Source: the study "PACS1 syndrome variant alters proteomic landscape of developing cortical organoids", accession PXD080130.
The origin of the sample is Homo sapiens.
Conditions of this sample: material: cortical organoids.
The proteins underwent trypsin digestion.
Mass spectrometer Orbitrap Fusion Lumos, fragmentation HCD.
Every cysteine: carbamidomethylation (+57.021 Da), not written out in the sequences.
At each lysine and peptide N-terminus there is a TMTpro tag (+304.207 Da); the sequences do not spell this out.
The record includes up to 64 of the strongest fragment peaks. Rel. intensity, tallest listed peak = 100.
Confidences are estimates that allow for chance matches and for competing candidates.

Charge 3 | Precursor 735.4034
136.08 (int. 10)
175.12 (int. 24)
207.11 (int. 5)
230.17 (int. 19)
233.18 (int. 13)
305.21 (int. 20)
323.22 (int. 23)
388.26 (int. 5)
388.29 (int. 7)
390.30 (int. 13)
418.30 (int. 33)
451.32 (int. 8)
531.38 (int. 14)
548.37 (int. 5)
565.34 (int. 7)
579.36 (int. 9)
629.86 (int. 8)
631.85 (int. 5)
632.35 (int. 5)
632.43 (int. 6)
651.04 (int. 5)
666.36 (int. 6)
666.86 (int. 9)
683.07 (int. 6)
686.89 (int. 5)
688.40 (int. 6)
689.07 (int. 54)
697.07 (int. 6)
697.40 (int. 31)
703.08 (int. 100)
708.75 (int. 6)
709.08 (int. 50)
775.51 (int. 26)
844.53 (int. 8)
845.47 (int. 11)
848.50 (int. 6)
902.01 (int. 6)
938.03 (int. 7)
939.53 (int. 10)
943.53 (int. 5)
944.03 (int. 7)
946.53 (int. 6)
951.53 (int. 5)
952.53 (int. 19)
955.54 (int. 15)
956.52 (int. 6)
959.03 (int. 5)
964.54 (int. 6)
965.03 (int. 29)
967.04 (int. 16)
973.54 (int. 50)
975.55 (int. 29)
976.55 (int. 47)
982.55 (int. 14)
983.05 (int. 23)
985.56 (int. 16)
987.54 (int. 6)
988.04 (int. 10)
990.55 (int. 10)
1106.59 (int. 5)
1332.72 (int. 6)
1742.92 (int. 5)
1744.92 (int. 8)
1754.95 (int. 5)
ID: LITSEEERS[Phospho]PAKR (0.99)
PTMs: phosphorylation on S9
Theoretical neutral mass: 2203.1859 Da
Precursor mass error: +1.1 ppm
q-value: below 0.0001
Protein: TP53-binding protein 1 (TP53BP1, Q12888)
Protein positions: 1670-1682
Species: Homo sapiens
Measured neutral mass: 2203.188 Da
Order not fixed by the main ion series: S4-E5, P10-K12
Ion assignments:
136.08 (int. 10) "n/a"
175.12 (int. 24) "y1"
207.11 (int. 5) "n/a"
230.17 (int. 19) "n/a"
233.18 (int. 13) "n/a"
305.21 (int. 20) "whole tag"
323.22 (int. 23) "n/a"
388.26 (int. 5) "y4^2"
388.29 (int. 7) "n/a"
390.30 (int. 13) "a1"
418.30 (int. 33) "b1"
451.32 (int. 8) "n/a"
531.38 (int. 14) "b2"
548.37 (int. 5) "n/a"
565.34 (int. 7) "y7-H3PO4^2"
579.36 (int. 9) "n/a"
629.86 (int. 8) "y8-H3PO4^2"
631.85 (int. 5) "b8^2"
632.35 (int. 5) "b8^2 13C"
632.43 (int. 6) "b3"
651.04 (int. 5) "n/a"
666.36 (int. 6) "b9-H3PO4^2"
666.86 (int. 9) "b9-H3PO4^2 13C"
683.07 (int. 6) "n/a"
686.89 (int. 5) "n/a"
688.40 (int. 6) "n/a"
689.07 (int. 54) "n/a"
697.07 (int. 6) "n/a"
697.40 (int. 31) "n/a"
703.08 (int. 100) "n/a"
708.75 (int. 6) "n/a"
709.08 (int. 50) "n/a"
775.51 (int. 26) "y4"
844.53 (int. 8) "y5-H3PO4"
845.47 (int. 11) "n/a"
848.50 (int. 6) "b5"
902.01 (int. 6) "n/a"
938.03 (int. 7) "n/a"
939.53 (int. 10) "n/a"
943.53 (int. 5) "n/a"
944.03 (int. 7) "n/a"
946.53 (int. 6) "n/a"
951.53 (int. 5) "n/a"
952.53 (int. 19) "n/a"
955.54 (int. 15) "n/a"
956.52 (int. 6) "n/a"
959.03 (int. 5) "n/a"
964.54 (int. 6) "n/a"
965.03 (int. 29) "n/a"
967.04 (int. 16) "n/a"
973.54 (int. 50) "n/a"
975.55 (int. 29) "n/a"
976.55 (int. 47) "n/a"
982.55 (int. 14) "n/a"
983.05 (int. 23) "n/a"
985.56 (int. 16) "n/a"
987.54 (int. 6) "n/a"
988.04 (int. 10) "n/a"
990.55 (int. 10) "n/a"
1106.59 (int. 5) "b7"
1332.72 (int. 6) "n/a"
1742.92 (int. 5) "n/a"
1744.92 (int. 8) "n/a"
1754.95 (int. 5) "n/a"